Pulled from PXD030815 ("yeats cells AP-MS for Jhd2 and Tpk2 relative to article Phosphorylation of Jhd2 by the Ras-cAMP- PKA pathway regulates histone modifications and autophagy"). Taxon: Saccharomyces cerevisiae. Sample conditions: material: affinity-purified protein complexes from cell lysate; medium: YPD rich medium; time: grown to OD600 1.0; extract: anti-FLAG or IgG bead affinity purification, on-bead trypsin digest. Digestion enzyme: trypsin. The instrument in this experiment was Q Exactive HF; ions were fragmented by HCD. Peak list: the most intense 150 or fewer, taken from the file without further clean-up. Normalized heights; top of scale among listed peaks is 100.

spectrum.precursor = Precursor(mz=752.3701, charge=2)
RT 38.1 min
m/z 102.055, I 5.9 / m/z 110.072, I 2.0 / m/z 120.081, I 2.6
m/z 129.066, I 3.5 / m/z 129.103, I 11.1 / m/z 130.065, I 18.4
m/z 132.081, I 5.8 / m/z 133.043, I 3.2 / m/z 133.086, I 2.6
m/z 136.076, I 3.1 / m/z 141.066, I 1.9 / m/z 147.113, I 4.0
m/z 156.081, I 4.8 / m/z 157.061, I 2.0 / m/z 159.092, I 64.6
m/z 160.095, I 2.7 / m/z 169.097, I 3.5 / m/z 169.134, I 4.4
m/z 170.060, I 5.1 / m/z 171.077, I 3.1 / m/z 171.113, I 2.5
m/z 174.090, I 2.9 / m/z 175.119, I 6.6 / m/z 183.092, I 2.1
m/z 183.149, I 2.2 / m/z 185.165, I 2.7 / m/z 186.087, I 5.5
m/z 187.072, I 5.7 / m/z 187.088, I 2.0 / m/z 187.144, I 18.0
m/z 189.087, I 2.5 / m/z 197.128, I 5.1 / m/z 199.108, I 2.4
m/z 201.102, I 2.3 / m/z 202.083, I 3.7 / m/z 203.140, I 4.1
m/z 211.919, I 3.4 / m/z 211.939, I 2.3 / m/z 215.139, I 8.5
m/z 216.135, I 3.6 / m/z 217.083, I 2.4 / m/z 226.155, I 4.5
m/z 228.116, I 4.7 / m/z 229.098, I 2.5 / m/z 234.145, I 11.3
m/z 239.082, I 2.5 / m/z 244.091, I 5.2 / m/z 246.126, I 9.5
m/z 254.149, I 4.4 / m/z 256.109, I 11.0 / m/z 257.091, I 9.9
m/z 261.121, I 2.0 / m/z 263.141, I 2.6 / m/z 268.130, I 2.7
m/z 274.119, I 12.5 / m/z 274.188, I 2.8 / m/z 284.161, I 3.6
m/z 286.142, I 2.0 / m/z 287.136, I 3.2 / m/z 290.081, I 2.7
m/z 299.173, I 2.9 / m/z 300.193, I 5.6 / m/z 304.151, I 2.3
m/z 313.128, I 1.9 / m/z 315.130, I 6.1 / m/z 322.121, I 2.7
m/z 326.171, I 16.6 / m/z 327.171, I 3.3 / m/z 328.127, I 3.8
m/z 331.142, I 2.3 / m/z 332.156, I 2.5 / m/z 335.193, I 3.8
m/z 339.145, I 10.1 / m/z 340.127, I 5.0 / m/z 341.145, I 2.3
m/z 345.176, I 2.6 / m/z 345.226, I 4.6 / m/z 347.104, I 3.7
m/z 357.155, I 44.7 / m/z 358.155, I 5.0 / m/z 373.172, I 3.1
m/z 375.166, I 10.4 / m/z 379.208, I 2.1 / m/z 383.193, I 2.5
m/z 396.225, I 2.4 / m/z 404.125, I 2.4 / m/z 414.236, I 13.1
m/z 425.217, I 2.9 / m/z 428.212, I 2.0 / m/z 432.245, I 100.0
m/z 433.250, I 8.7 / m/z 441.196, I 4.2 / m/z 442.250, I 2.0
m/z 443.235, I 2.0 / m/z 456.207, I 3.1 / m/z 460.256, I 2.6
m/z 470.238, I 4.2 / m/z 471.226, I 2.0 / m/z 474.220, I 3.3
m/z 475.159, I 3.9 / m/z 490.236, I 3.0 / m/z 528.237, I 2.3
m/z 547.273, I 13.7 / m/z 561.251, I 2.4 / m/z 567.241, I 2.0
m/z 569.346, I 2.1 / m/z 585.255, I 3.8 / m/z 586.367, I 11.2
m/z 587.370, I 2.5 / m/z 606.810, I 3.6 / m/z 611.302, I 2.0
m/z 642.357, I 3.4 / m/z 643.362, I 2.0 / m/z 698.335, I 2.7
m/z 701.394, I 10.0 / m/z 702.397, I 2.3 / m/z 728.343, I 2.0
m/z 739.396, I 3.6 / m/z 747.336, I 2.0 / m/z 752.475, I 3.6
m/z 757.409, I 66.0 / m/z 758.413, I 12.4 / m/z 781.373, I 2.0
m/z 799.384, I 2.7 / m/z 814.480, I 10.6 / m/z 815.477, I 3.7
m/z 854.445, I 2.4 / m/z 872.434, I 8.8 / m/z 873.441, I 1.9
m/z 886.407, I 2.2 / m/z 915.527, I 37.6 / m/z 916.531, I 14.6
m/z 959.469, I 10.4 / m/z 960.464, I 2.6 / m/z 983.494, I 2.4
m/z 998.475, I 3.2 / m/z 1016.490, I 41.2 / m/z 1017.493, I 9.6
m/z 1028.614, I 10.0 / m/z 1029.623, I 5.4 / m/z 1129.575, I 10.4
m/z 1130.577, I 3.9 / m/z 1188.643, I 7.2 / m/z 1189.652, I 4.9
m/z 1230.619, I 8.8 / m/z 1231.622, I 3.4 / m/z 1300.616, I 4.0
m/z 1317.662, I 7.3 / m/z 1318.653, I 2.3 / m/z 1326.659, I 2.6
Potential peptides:
#1 WSTLGSDPLDPTSK, 0.99
Modified residues: none | Theoretical neutral mass: 1502.7253 Da | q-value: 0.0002 | Source protein: Elongation factor 2 (EFT1, P32324) | Position in protein: 801-814
Identified fragments:
432.245 → y4
757.409 → y7
159.092 → imm. W
357.155 → b3-H2O
1016.490 → y10
187.144 → int. TL-CO
326.171 → int. DPL
547.273 → y5
414.236 → y4-H2O
274.119 → b2
758.413 → y7 13C
234.145 → y2
129.103 → y1-H2O
256.109 → b2-H2O
1129.575 → y11
959.469 → y9
375.166 → b3
1017.493 → y10 13C
246.126 → a2
872.434 → y8
1230.619 → y12
433.250 → y4 13C
215.139 → int. TL
1317.662 → y13
197.128 → int. TL-H2O
358.155 → b3-H2O 13C
470.238 → b4-H2O
441.196 → int. DPLD
1300.616 → y13-NH3
147.113 → y1
1130.577 → y11 13C
335.193 → y3
216.135 → y2-H2O
739.396 → y7-H2O
606.810 → y12-H2O++
1231.622 → y12 13C
998.475 → y10-H2O
373.172 → int. LGSD
171.077 → int. ST-H2O
268.130 → int. PTS-H2O
160.095 → imm. W 13C
960.464 → y9 13C
189.087 → int. ST
171.113 → int. LG
199.108 → int. PT
379.208 → y7++
286.142 → int. PTS
747.336 → b7
611.302 → int. PLDPTS
428.212 → y8-NH3++
873.441 → y8 13C